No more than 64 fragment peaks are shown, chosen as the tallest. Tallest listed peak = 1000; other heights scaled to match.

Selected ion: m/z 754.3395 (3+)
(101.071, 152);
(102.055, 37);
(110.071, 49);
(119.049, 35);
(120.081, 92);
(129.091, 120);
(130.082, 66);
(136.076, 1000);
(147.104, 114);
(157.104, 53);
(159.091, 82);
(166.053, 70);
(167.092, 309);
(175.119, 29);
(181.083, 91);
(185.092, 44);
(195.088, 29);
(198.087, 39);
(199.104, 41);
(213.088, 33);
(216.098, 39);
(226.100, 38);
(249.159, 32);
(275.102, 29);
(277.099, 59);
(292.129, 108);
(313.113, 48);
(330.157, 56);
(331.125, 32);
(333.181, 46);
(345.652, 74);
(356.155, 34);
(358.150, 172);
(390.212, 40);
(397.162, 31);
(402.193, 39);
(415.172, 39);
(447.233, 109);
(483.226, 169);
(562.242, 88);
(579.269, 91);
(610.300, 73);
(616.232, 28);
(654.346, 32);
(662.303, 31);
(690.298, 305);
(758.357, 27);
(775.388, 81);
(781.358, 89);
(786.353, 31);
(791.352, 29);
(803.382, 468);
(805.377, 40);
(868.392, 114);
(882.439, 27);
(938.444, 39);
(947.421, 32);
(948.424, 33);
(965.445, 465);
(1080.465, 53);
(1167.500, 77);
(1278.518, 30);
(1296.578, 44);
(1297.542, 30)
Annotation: {"y3 +GWK": 390.21, "y4 +G": 447.23, "y5 +Y": 610.30, "y7 +GN": 781.36, "y8 +S": 868.39, "y9 +P": 965.45, "y9^2+": 483.23, "y10 +D": 1080.47, "y11 +S": 1167.50, "y14^2+ +LYQ": 786.35, "b1 +[+57.0215]-H": 195.09, "b2 +Y": 358.15, "b3 +G": 415.17, "b4 +F": 562.24, "b5 +Q": 690.30, "b5^2+": 345.65, "b6 +L": 803.38, "b6^2+": 402.19, "b10": 1296.58, "y9-H2O": 947.42, "y12-NH3": 1278.52, "b3-H2O": 397.16, "b7-H2O": 948.42, "a1": 167.09, "a2": 330.16, "a5": 662.30, "a6": 775.39, "internal-PS": 185.09, "internal-QS-H2O": 198.09, "internal-DP": 213.09, "internal-QS": 216.10, "internal-YQ": 292.13, "internal-QSD-H2O": 313.11, "internal-QSD": 331.13, "internal-PSGN": 356.16, "Imm-Q": 101.07, "Imm-H": 110.07, "Imm-F": 120.08, "Imm-Y": 136.08, "Imm-W": 159.09}
Proposed sequence: [+57.0215]-HYGFQLYQSDPSGNYGGWK (about even, 60%) / H[+57.0215]YGFQLYQSDPSGNYGGWK (less likely, 30%)
Positional isomers that this scan does not fully resolve.
Source protein: Proteasome subunit alpha type-4 (PSMA4, P25789)
Protein positions: 142-160

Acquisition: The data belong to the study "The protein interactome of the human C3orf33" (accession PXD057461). Sample origin: Homo sapiens. Conditions of this sample: strain: U2OS; material: cells; genotype: stable expression of 3xFlag-tagged C3orf33; treatment: anti-Flag affinity purification; medium: DMEM high glucose with 10% FBS; extract: anti-Flag bead eluate (3xFlag peptide competition). For digestion, trypsin was used. Acquisition instrument: Q Exactive.